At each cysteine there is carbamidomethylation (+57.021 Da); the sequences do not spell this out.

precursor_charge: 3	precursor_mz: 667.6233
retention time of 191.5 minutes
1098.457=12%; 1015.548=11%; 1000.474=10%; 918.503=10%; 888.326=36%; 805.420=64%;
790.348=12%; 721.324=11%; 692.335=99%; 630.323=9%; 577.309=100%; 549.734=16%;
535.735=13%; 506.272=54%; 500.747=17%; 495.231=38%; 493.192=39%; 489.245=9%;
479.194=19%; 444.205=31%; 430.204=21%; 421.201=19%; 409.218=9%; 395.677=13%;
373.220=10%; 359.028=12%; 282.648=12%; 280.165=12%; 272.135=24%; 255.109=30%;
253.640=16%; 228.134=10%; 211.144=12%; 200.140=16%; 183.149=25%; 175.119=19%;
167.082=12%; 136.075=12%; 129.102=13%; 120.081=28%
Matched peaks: immonium F at 120.081, y1 at 175.119, int(PL-CO) at 183.149, int(PL) at 211.144, y4^2+ at 253.640, b2-NH3 at 255.109, b2 at 272.135, y3 at 409.218, y4-NH3 at 489.245, b9-H3PO4^2+ at 493.192, b5-H3PO4 at 495.231, y4 at 506.272, b10-H3PO4^2+ at 549.734, y5 at 577.309, y6 at 692.335, b7-H3PO4 at 721.324, y7 at 805.420, b8-H3PO4 at 888.326, y8 at 918.503, y9 at 1015.548, b10-H3PO4 at 1098.457
Best candidate: DRPGS(+79.97)PES(+79.97)PLLDAPFSR [secure, 99%]
Modified residues: phosphorylation on S5 and phosphorylation on S8; Molecular formula: C80H127N23O33P2; Monoisotopic mass: 1999.8442 Da; Bonds covered: 9 of 16; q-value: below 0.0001; From protein: Protein Shroom3 (SHROOM3, Q8TF72); Taxon: Homo sapiens; Measured neutral mass: 1999.848 Da; Order not fixed by the main ion series: D1-R2, P3-S8, F15-S16

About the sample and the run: The sample was prepared from Homo sapiens. Sample conditions: health: multiple myeloma; strain: MM.1S; extract: phosphopeptide enrichment (Fe3+-IMAC). Proteins were subjected to digestion with trypsin. Spectra were recorded on Q Exactive Plus using HCD fragmentation.